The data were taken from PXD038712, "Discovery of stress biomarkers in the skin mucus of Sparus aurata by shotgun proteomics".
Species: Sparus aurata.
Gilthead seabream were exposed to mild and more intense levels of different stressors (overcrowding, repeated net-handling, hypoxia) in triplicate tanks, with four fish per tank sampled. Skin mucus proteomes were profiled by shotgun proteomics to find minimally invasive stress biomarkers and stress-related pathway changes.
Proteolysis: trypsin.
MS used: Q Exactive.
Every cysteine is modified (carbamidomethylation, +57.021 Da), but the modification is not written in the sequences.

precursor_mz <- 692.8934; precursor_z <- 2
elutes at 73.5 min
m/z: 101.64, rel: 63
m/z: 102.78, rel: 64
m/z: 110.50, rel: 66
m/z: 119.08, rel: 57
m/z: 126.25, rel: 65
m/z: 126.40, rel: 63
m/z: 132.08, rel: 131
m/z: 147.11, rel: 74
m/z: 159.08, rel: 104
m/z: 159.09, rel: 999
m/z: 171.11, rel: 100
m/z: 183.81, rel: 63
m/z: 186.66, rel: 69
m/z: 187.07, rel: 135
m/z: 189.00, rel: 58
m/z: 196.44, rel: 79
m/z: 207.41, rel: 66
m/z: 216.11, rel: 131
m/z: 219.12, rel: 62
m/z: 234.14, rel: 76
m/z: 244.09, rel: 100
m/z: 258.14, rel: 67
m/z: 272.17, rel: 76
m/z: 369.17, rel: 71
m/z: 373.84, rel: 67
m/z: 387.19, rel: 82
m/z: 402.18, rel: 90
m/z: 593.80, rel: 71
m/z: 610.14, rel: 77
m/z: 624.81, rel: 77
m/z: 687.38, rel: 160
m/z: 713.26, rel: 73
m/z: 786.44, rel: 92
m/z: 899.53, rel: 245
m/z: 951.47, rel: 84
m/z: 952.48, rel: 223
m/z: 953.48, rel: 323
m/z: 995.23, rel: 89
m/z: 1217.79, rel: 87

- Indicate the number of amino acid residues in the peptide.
  13 residues in total.

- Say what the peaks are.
  272.17 y2, 687.38 y6, 786.44 y7, 899.53 y8, 171.11 b2, 387.19 b4, 369.17 b4-H2O

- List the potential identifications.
  AVESVLVSSQLPR [almost certain]

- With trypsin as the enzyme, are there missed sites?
  There are none.

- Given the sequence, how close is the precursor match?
  The mass error is 0.0 ppm, as the calculated m/z is 692.8934.

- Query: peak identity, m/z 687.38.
  Peak at m/z 687.38, assigned y6: the last 6 residues (SSQLPR), charge 1+.